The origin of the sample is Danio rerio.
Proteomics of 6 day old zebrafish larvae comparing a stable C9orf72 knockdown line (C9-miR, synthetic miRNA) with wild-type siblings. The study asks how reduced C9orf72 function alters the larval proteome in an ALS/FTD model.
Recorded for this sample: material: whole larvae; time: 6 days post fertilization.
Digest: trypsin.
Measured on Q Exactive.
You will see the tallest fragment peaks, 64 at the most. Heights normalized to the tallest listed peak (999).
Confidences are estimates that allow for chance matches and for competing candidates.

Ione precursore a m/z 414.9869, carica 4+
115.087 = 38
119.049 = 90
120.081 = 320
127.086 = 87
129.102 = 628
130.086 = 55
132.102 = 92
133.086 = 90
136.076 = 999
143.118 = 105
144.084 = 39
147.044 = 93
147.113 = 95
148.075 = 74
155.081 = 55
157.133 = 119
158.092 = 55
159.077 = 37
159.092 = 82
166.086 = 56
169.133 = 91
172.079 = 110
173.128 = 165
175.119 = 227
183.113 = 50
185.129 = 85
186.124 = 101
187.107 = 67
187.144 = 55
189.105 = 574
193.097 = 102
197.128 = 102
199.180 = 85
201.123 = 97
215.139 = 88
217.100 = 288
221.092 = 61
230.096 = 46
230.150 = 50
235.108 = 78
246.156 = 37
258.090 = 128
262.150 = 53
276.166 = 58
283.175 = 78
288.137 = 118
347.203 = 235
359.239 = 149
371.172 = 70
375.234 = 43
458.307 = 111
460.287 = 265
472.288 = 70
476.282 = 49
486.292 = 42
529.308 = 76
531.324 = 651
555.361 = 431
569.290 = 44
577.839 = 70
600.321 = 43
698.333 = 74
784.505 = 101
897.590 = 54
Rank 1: YGPGKPC[Carbamidomethyl]ITKPVIAR
Estimated probability: 99%
Close rivals: none
Modified residues: carbamidomethylation on C7 | Elemental formula: C75H125N21O19S | Theoretical neutral mass: 1655.9181 Da | Backbone bonds with an ion: 10 of 14 | Organism: Danio rerio | Order taken from the database: Y1-G2, P3-K5, T9-K10
Annotation:
Imm-Y	136.08
y1-NH3	158.09
y1	175.12
a2	193.10
b2	221.09
y2	246.16
PGK internal	283.18
y3	359.24
PC[Carbamidomethyl]I internal	371.17
y4	458.31
y9^2	529.31
y5	555.36
y10^2	577.84
PC[Carbamidomethyl]ITK internal	600.32
y7	784.51
y8	897.59